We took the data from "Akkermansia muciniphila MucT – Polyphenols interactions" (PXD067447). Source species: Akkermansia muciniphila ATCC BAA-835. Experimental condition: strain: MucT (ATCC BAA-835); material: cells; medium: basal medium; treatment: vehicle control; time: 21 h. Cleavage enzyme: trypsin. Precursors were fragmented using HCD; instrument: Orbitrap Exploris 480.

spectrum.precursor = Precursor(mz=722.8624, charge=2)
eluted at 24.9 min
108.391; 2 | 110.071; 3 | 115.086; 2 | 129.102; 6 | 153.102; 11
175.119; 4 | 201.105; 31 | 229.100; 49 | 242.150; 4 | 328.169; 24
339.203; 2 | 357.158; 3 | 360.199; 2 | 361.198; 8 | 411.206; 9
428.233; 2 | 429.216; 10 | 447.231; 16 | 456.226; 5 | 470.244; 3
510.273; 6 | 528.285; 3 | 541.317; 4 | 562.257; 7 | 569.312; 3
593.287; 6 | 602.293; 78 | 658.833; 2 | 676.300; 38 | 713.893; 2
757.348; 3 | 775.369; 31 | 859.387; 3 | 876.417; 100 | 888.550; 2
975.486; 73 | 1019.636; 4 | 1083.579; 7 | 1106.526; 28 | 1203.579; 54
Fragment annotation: 175.12 y1 +R, 360.20 y4 +GGA, 447.23 y5 +S, 562.26 y6 +D, 676.30 y7 +N, 775.37 y8 +V, 876.42 y9 +T, 975.49 y10 +V, 1106.53 y11 +M, 1203.58 y12 +P, 602.29 y12(2+), 658.83 y13(2+) +I, 242.15 b3 +AGI, 339.20 b4 +P, 470.24 b5 +M, 569.31 b6 +V, 429.22 y5-18, 859.39 y9-17, 593.29 y12-18(2+), 541.32 a6, 201.11 int. PM-28, 229.10 int. PM, 328.17 int. PMV, 528.29 int. PMVTV
Sequences that fit:
#1 AGIPMVTVNDSGGAR	99%
Mods: none | Molecular formula: C59H101N19O21S | Error: -2.6 ppm | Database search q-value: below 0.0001 | Protein match: Carboxyl transferase (Amuc_0201, B2UM96) | Location: 121-135